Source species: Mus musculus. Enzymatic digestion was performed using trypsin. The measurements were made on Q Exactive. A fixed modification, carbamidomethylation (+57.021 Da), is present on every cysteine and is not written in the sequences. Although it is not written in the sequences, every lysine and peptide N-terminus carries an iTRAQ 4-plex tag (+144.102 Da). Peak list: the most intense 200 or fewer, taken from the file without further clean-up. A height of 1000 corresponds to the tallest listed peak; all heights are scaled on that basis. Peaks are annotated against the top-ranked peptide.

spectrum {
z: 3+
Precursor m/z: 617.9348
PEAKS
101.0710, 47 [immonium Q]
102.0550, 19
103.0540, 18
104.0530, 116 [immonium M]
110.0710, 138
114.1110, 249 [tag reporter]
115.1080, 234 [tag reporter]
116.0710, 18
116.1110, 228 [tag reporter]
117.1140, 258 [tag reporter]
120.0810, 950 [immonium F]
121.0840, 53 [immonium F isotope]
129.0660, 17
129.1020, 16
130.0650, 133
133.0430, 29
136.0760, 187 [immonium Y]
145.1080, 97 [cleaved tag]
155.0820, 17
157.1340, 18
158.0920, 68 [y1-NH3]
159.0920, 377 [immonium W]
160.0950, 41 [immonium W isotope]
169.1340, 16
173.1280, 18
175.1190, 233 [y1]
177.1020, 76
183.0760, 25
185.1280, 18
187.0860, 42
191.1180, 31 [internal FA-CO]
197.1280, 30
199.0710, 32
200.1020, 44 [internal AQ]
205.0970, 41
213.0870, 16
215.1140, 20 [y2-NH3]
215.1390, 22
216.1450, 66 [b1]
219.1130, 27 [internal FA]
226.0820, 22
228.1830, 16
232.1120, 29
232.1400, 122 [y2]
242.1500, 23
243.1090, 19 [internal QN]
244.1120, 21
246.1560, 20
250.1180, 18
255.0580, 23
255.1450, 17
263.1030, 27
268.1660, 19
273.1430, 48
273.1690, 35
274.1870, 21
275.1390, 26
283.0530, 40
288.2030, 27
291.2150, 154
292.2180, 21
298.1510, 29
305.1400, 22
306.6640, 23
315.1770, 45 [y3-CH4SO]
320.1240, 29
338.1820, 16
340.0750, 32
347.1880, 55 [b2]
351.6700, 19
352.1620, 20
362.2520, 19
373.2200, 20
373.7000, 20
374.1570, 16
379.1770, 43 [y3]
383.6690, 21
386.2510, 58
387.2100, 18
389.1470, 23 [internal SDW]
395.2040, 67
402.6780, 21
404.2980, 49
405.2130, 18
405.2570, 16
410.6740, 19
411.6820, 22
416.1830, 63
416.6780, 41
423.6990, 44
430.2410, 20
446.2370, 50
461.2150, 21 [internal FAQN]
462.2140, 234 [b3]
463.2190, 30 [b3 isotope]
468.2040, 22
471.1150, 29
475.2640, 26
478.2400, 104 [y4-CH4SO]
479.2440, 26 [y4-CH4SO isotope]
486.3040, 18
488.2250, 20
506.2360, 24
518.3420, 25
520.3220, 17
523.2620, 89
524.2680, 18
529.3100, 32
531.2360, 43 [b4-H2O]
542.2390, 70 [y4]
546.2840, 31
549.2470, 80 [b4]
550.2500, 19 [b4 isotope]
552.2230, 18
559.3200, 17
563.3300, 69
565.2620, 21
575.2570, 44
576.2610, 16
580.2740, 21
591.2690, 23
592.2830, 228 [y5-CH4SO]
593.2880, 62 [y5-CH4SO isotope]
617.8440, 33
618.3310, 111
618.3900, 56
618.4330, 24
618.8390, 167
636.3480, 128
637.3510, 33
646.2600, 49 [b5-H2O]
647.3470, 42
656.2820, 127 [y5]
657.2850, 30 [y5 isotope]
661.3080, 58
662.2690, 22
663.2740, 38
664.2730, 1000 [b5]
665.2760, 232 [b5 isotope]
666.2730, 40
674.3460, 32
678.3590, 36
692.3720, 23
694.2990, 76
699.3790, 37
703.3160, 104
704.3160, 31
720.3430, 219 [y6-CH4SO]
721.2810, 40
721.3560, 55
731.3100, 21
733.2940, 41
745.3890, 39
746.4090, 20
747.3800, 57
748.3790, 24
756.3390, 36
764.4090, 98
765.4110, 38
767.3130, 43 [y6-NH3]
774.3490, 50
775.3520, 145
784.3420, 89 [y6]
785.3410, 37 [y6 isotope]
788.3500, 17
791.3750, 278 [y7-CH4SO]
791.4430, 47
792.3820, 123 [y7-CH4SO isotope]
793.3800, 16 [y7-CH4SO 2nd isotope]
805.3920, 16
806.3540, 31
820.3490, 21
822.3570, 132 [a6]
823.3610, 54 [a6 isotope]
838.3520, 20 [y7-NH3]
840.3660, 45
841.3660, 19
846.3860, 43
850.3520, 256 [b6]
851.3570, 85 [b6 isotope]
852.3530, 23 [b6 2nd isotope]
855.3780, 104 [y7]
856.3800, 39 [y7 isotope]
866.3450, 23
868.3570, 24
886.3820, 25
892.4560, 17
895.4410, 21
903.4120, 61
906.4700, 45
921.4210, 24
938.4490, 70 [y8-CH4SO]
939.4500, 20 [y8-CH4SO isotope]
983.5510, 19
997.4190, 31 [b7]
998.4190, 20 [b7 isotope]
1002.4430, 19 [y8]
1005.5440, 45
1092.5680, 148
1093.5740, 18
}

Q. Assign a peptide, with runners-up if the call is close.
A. AMDSDWFAQNYM(+15.99)GR - very high, 99%

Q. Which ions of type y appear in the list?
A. y1, y2, y3, y4, y5, y6, y7 and y8.

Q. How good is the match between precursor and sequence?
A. The expected m/z is 617.9352, making the error -0.7 ppm.

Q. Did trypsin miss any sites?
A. Zero missed sites.